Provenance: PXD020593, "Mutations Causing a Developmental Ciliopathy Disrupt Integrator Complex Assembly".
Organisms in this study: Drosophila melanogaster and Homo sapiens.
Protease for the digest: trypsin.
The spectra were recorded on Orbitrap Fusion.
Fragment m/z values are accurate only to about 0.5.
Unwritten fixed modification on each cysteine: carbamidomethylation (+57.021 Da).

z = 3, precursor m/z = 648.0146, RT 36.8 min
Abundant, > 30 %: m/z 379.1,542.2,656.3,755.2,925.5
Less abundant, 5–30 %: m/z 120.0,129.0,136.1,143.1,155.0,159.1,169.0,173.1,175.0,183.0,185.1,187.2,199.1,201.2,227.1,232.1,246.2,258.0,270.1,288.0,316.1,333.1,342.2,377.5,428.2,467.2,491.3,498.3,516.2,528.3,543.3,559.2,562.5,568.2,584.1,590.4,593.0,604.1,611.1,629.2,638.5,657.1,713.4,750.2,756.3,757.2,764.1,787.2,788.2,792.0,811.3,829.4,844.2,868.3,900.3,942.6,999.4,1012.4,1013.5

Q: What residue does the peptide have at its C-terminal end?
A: Residue: arginine (R).

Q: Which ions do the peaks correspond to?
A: 120.0 is imm F, 136.1 is imm Y, 173.1 is a2, 175.0 is y1, 183.0 is b2-H2O, 201.2 is b2, 232.1 is y2, 270.1 is b3-H2O, 288.0 is b3, 379.1 is y3, 516.2 is b5, 542.2 is y4, 543.3 is y4 isotope, 629.2 is b6, 656.3 is y5, 657.1 is y5 isotope, 755.2 is y6, 756.3 is y6 isotope, 829.4 is b8, 868.3 is y7, 925.5 is y8, 1012.4 is y9, 1013.5 is y9 isotope

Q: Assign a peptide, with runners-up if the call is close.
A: LSSLDLLSTSGLVNYFGR, almost certain, 99%

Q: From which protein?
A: Double-strand break repair protein (mre11, Q9XYZ4, Drosophila melanogaster), residues 140 to 157.

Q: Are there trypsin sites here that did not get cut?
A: No, none.

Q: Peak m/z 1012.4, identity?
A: The peak at m/z 1012.4 is the ion y9, which here means the last 9 residues (SGLVNYFGR), charge 1+.